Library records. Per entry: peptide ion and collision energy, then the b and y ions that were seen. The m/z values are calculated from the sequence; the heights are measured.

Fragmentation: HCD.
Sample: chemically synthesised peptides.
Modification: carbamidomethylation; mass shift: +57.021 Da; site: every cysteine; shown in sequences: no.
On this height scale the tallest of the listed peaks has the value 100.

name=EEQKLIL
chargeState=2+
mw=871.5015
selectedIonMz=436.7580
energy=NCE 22
   peak_mz  abundance        Ion
--------------------------------
   132.102        100         y1
   741.414         32         b6
   628.330         23         b5
   245.186         21         y2
   614.424         20         y5
   486.365         12         y4
   259.092          8         b2
   371.211          5       b6++
   515.246          4         b4
   314.669          3       b5++
   307.715          2       y5++
$$$$

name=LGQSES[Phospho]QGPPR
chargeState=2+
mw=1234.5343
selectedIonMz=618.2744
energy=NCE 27
   peak_mz  abundance        Ion
--------------------------------
   937.378        100         y8
   369.224         78         y3
   426.246         69         y4
   299.171         54         b3
   721.303         33         y6
   561.732         30      y10++
   175.119         28         y1
   554.305         23         y5
  1122.458         21        y10
   272.172         20         y2
   386.203         19         b4
   533.222         17       y9++
   850.345         17         y7
   171.113         15         b2
   515.246          9         b5
$$$$

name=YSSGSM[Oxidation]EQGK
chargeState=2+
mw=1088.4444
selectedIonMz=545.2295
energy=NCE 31
   peak_mz  abundance        Ion
--------------------------------
   839.356        100         y8
   926.388         60         y9
   251.103         42         b2
   752.324         32         y7
   204.134         26         y2
   332.193         18         y3
   461.235         18         y4
   147.113         17         y1
   420.182         15       y8++
   695.303         12         y6
   608.271          9         y5
$$$$

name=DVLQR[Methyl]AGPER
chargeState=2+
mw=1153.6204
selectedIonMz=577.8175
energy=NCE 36
   peak_mz  abundance        Ion
--------------------------------
   520.304        100       y9++
   175.119         54         y1
   529.273         40         y5
   215.103         34         b2
   980.516         27         b9
   458.236         24         y4
   754.421         13         b7
   328.187         11         b3
   401.214          6         y3
   470.770          6       y8++
   626.362          6         b5
   697.399          5         b6
   414.228          3       y7++
   456.245          3         b4
   350.198          2       y6++
$$$$

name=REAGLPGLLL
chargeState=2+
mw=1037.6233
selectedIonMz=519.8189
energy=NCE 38
   peak_mz  abundance        Ion
--------------------------------
   681.368        100         b7
   794.452         70         b8
   527.294         41         b5
   245.186         26         y2
   132.102          9         y1
   414.210          8         b4
   907.536          6         b9
   512.344          4         y5
   312.677          3       b6++
   341.188          3       b7++
$$$$

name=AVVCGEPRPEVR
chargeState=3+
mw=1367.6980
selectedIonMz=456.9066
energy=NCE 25
   peak_mz  abundance        Ion
--------------------------------
   599.803        100      y10++
   550.269         46       y9++
   171.113         14         b2
   470.254         14       y8++
   377.222         11       y6++
   274.187          6         y2
   649.338          3      y11++
   270.181          2         b3
$$$$

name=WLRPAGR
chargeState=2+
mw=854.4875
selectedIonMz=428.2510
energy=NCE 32
   peak_mz  abundance        Ion
--------------------------------
   400.230        100         y4
   175.119         25         y1
   456.272         19         b3
   681.383         14         b6
   335.211         13       y6++
   300.171          9         b2
   278.669          8       y5++
   303.178          3         y3
   556.331          3         y5
   200.619          2       y4++
   232.140          2         y2
   624.362          2         b5
   669.415          2         y6
$$$$

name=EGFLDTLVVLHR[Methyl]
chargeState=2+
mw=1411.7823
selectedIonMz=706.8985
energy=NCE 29
   peak_mz  abundance        Ion
--------------------------------
   966.573        100         y8
   637.414         71         y5
   851.546         62         y7
   538.346         59         y4
   334.140         51         b3
  1079.657         38         y9
   750.498         37         y6
   439.278         33         y3
   326.194         25         y2
   540.332         17       y9++
   187.071         15         b2
   189.135         14         y1
   613.866         10      y10++
   642.377         10      y11++
   447.224          5         b4
   483.790          3       y8++
$$$$

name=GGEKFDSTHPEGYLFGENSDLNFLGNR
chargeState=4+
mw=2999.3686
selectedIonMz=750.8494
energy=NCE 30
   peak_mz  abundance        Ion
--------------------------------
   720.379        100         y6
   346.183         81         y3
   759.847         75      b14++
   459.267         68         y4
   606.336         63         y5
   703.305         40      b13++
   926.413         40      b17++
   833.381         39      b15++
   861.892         33      b16++
   948.490         30         y8
   959.422         21         b9
  1084.464         21      b20++
  1035.522         18         y9
   175.119         11         y1
   684.969         11     b19+++
   983.434         10      b18++
  1149.565          9        y10
   289.162          8         y2
   621.773          8      b12++
   634.283          8         b6
   848.043          7     b23+++
   244.093          5         b3
   519.256          5         b5
   593.262          5      b11++
   372.188          4         b4
   480.215          4       b9++
   822.363          4         b8
  1026.950          3      b19++
  1198.027          3      b22++
  1405.602          3        b13
  1518.686          3        b14
   303.672          2       y5++
   360.693          2       y6++
   574.930          2     b16+++
   741.852          2      y13++
  1141.006          2      b21++
  1185.517          2        b11
  1335.629          2        y12
   760.694          1     y20+++
$$$$

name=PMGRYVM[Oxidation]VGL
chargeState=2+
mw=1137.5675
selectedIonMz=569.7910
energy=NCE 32
   peak_mz  abundance        Ion
--------------------------------
   426.199        100       b7++
   851.390         38         b7
   910.482         20         y8
   189.123         19         y2
   132.102         16         y1
   704.355         16         b6
  1041.522         16         y9
   352.681         13       b6++
  1007.480         11         b9
   950.459          9         b8
   475.733          8       b8++
   288.192          6         y3
   504.244          5       b9++
   605.286          5         b5
   229.101          4         b2
   442.223          4         b4
   435.227          3         y4
   697.359          3         y6
$$$$